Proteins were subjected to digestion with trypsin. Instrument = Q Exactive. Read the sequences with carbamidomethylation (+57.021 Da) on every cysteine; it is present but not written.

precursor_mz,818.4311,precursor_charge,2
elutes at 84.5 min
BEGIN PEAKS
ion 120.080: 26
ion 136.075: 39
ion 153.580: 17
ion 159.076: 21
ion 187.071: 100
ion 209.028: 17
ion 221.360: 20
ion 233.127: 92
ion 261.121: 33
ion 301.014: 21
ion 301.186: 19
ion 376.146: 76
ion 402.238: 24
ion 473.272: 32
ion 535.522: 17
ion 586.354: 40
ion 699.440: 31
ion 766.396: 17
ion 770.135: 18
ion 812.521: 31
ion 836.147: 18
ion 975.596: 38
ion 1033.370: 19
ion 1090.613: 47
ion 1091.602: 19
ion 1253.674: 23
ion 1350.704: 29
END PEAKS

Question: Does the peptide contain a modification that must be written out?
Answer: No, nothing to report.

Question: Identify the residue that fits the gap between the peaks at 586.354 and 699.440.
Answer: Difference 113.086, in line with leucine or isoleucine (L/I) (residue mass 113.084).

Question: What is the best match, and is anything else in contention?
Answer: GEVPYDYLIIATGPK
Estimated probability: 0.99
Runners-up: none

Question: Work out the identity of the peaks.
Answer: 301.186 (y3), 402.238 (y4), 473.272 (y5), 586.354 (y6), 699.440 (y7), 812.521 (y8), 1090.613 (y10), 1253.674 (y11), 187.071 (b2), 159.076 (a2), 233.127 (int(PY-CO)), 261.121 (int(PY)), 136.075 (Y immonium)

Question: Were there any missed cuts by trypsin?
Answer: The peptide contains none.

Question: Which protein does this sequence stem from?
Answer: Sulfide-quinone reductase (sqr, A0A0K2GHC5), residues 93 to 107.